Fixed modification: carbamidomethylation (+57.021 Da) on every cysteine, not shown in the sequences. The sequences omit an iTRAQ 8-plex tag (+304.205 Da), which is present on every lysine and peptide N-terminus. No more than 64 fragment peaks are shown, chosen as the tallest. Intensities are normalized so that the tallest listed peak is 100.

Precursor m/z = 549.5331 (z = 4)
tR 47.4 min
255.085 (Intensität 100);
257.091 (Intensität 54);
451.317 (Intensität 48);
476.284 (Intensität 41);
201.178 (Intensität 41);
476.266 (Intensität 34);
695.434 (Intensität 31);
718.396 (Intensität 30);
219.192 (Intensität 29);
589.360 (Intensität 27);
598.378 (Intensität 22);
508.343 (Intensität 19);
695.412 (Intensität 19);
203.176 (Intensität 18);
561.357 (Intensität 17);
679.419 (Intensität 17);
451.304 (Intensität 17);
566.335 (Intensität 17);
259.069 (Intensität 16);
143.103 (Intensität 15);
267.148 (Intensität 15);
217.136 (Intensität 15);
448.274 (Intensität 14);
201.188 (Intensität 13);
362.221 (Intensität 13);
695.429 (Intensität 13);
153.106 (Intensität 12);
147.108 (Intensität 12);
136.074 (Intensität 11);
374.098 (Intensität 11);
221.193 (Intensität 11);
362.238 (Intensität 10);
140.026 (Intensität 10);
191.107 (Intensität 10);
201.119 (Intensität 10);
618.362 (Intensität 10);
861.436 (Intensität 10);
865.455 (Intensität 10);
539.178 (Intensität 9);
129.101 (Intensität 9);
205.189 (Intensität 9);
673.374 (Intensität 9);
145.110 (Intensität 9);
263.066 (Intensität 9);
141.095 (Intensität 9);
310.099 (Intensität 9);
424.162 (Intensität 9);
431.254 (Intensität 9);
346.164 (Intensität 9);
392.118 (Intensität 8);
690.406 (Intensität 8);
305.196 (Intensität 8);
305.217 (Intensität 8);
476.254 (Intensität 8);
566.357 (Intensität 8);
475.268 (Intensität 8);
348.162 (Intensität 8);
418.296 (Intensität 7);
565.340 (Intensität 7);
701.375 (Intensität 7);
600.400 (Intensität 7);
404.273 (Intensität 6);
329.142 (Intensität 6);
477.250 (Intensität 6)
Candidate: GNLEFFEM[Oxidation]DLLDK 99%
Modified residues: oxidation on M8 | Theoretical neutral mass: 2194.1441 Da | Explained intensity: 25% | Bonds covered: 8 of 12 | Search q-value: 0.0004 | Measured neutral mass: 2194.103 Da | Stretches of unproven order: F6-L10
Fragment assignments: [(451.317, "y1"), (476.284, "b2"), (718.396, "b4"), (589.360, "b3"), (561.357, "a3"), (679.419, "y3"), (566.335, "y2"), (448.274, "a2"), (362.238, "b1"), (865.455, "b5"), (539.178, "int FEM[Oxidation]D"), (690.406, "a4"), (701.375, "b4-NH3")]

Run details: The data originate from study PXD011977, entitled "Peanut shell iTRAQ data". This sample is of Arachis hypogaea origin. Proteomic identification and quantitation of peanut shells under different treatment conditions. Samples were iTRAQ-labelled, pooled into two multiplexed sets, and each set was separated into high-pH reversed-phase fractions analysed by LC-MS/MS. The sample: run type: fraction series; material: shell; extract: high-pH reversed-phase peptide fraction; itraq channels: mixed treatment conditions. Digested with trypsin. The mass spectrometer used for acquisition was TripleTOF 5600.